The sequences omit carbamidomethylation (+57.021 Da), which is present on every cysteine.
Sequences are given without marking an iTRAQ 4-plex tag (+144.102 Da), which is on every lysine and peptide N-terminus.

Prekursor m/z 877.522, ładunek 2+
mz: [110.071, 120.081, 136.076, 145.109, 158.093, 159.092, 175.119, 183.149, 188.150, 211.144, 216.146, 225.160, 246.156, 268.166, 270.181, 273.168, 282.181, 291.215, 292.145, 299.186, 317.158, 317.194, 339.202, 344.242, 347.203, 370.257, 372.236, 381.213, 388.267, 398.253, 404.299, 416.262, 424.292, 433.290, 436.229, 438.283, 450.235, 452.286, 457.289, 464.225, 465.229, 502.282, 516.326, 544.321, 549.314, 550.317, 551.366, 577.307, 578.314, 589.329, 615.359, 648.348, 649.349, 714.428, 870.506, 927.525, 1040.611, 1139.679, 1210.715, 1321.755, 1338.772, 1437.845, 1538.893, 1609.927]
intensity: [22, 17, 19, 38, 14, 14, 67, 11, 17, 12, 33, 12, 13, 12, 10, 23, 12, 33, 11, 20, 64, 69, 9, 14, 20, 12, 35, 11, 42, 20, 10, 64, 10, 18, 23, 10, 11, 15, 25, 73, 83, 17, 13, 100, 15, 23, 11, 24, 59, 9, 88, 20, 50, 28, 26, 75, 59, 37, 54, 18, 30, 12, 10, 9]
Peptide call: ATVQAVLGPLALETAR (almost certain)
Formula: C75[13C]3H136N21[15N]O23 | Share of listed intensity explained: 57% | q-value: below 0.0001 | From protein: Sodium/hydrogen exchanger 9B1 (Slc9b1, Q8C0X2) | Residues: 492-507 | Protein's organism: Mus musculus | Observed mass: 1753.029 Da | Stretches of unproven order: P9-A11, L12-E13
Peak labels: 175.12 y1, 246.16 y2, 347.20 y3, 589.33 y5, 870.51 y8, 927.53 y9, 1040.61 y10, 1139.68 y11, 1210.72 y12, 1338.77 y13, 1437.85 y14, 1538.89 y15, 216.15 b1, 317.19 b2, 416.26 b3, 544.32 b4, 615.36 b5, 714.43 b6, 158.09 y1-NH3, 1321.76 y13-NH3, 299.19 b2-H2O, 398.25 b3-H2O, 188.15 a1, 388.27 a3, 516.33 a4, 183.15 int. PL-CO, 211.14 int. PL, 268.17 int. LGP, 270.18 int. VLG, 282.18 int. PLA, 339.20 int. GPLA, 145.11 cleaved tag

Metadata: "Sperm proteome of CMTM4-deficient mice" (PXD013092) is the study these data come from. The sample was prepared from Mus musculus. Sample details: material: sperm; itraq mix: Cmtm4 knockout and wild type. The protease here was trypsin. Tandem mass spectra were obtained on Q Exactive.